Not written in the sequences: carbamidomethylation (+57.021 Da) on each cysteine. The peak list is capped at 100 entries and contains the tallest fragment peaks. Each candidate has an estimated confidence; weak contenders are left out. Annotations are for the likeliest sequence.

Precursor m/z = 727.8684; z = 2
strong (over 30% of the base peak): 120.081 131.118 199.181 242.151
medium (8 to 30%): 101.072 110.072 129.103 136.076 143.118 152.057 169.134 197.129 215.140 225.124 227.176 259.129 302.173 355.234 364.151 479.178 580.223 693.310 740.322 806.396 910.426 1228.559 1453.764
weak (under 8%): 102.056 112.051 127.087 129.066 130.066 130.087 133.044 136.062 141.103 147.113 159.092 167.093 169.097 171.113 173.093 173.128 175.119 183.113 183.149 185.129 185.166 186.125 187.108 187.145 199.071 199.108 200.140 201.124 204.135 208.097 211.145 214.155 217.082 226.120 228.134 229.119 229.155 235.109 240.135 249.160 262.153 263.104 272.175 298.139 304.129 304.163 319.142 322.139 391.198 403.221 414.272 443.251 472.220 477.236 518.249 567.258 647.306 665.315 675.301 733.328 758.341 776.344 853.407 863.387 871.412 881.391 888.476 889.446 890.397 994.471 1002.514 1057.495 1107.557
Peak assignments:
175.119,y(1)
262.153,y(2)
391.198,y(3)
740.322,y(6)
853.407,y(7)
910.426,y(8)
1057.495,y(9)
1228.559,y(11)
227.176,b(2)
199.181,a(2)
319.142,int(GNF)
479.178,int(SFDE)
102.056,immonium E
120.081,immonium F
Top hit: LIGNFGLSFDESR (very likely)
Formula: C65H99N17O21
Calculated monoisotopic mass: 1453.7201 Da
Bonds covered: 8 of 12
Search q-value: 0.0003
Protein's organism: Mus musculus
Precursor neutral mass: 1453.722 Da

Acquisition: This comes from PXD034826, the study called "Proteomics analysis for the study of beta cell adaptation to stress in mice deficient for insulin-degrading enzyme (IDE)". Sample species: Mus musculus. Sample details: strain: NOD; material: pancreatic islets. The protease here was trypsin. Instrument of acquisition: timsTOF. Charge deconvolution was applied to those fragments whose charge was readable.